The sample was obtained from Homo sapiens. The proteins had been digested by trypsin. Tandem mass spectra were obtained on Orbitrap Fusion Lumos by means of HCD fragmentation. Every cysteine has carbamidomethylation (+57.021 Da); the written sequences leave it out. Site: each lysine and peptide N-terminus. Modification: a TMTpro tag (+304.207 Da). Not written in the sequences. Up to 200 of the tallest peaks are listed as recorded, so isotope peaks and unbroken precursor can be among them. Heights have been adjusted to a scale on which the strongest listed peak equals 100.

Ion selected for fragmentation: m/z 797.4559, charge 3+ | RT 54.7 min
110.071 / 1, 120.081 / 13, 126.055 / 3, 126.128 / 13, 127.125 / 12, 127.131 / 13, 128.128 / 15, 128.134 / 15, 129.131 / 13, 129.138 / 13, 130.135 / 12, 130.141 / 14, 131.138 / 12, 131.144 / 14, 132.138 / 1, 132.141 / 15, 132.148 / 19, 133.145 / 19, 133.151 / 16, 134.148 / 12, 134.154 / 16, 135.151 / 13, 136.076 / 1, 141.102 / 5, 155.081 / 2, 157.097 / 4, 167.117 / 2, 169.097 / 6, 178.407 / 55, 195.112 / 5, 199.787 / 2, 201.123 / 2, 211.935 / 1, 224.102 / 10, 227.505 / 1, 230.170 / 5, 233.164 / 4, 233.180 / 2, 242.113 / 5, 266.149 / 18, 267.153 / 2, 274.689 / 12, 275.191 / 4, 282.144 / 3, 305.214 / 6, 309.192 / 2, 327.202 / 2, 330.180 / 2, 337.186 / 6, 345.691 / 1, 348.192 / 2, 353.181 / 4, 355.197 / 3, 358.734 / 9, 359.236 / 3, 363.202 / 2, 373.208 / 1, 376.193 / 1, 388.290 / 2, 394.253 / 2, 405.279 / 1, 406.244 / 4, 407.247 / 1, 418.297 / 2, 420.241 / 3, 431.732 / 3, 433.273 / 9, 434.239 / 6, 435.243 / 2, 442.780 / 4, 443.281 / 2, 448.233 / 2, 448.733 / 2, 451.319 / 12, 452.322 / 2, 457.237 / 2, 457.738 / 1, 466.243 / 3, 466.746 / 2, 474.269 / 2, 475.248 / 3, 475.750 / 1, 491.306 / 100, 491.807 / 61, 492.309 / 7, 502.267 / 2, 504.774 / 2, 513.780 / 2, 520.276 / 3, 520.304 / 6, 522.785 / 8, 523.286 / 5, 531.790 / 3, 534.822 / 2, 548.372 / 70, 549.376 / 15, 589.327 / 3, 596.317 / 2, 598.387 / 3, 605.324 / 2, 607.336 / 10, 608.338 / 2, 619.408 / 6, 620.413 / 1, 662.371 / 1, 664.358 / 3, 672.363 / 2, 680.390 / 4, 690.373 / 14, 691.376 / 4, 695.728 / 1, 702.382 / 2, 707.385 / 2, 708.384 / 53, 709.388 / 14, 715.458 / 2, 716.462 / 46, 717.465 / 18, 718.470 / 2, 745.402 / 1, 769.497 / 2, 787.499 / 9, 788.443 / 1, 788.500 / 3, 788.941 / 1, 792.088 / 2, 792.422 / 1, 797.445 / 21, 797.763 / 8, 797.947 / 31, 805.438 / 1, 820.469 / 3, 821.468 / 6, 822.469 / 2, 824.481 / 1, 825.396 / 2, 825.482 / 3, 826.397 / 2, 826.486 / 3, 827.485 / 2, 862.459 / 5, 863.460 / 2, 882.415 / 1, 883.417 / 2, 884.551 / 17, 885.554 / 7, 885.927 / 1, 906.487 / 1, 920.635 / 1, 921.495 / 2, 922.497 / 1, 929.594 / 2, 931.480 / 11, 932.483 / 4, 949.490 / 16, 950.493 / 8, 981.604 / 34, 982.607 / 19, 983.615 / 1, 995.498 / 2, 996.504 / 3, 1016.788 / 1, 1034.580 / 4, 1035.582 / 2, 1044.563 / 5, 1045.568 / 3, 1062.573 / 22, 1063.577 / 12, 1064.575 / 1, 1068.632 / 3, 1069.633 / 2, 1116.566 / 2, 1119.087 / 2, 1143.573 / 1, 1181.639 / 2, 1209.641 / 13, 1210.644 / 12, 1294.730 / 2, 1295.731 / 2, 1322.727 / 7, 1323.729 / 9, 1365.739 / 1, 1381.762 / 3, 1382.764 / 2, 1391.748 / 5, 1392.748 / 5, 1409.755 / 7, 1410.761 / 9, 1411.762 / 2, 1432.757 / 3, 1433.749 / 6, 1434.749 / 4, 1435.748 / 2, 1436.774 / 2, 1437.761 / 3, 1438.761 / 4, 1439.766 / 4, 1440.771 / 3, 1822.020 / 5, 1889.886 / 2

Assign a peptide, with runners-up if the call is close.
QSSTPGSLFLSPPAPAPK [99%]

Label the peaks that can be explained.
imm F	120.081
reporter ion	126.128
reporter ion	127.125
reporter ion	127.131
reporter ion	128.128
reporter ion	128.134
reporter ion	129.131
reporter ion	129.138
reporter ion	130.135
reporter ion	130.141
reporter ion	131.138
reporter ion	131.144
reporter ion	132.138
reporter ion	132.141
reporter ion	132.148
reporter ion	133.145
reporter ion	133.151
reporter ion	134.148
reporter ion	134.154
reporter ion	135.151
int. PA-CO	141.102
int. PG	155.081
int. PP-CO	167.117
int. PA	169.097
int. PP	195.112
int. SL	201.123
int. PGS-H2O	224.102
int. PGS	242.113
int. PPA	266.149
int. PPA iso1	267.153
y2^2	274.689
y2^2 iso1	275.191
int. SPP	282.144
intact tag	305.214
int. SLF-H2O	330.180
int. PAPA	337.186
int. SLF	348.192
int. SPPA	353.181
int. PGSL	355.197
y4^2	358.734
y4^2 iso1	359.236
int. PPAP	363.202
y5^2	394.253
a1	405.279
b1	433.273
int. PPAPA	434.239
int. PPAPA iso1	435.243
y6^2	442.780
y6^2 iso1	443.281
y1	451.319
y1 iso1	452.322
y7^2	491.306
y7^2 iso1	491.807
y7^2 iso2	492.309
int. PGSLF	502.267
b2	520.304
y8^2	534.822
y2	548.372
y2 iso1	549.376
b3-H2O	589.327
b3	607.336
b3 iso1	608.338
y3	619.408
y3 iso1	620.413
a4	680.390
b4-H2O	690.373
b4-H2O iso1	691.376
b4	708.384
b4 iso1	709.388
y4	716.462
y4 iso1	717.465
y4 iso2	718.470
y5	787.499
y5 iso1	788.500
b5	805.438
b6	862.459
b6 iso1	863.460
y6	884.551
y6 iso1	885.554
a7	921.495
a7 iso1	922.497
b7-H2O	931.480
b7-H2O iso1	932.483
b7	949.490
b7 iso1	950.493
y7	981.604
y7 iso1	982.607
y7 iso2	983.615
a8	1034.580
a8 iso1	1035.582
b8-H2O	1044.563
b8-H2O iso1	1045.568
b8	1062.573
b8 iso1	1063.577
b8 iso2	1064.575
y8	1068.632
y8 iso1	1069.633
a9	1181.639
b9	1209.641
b9 iso1	1210.644
a10	1294.730
a10 iso1	1295.731
b10	1322.727
b10 iso1	1323.729
a11	1381.762
a11 iso1	1382.764
b11-H2O	1391.748
b11-H2O iso1	1392.748
b11	1409.755
b11 iso1	1410.761
b11 iso2	1411.762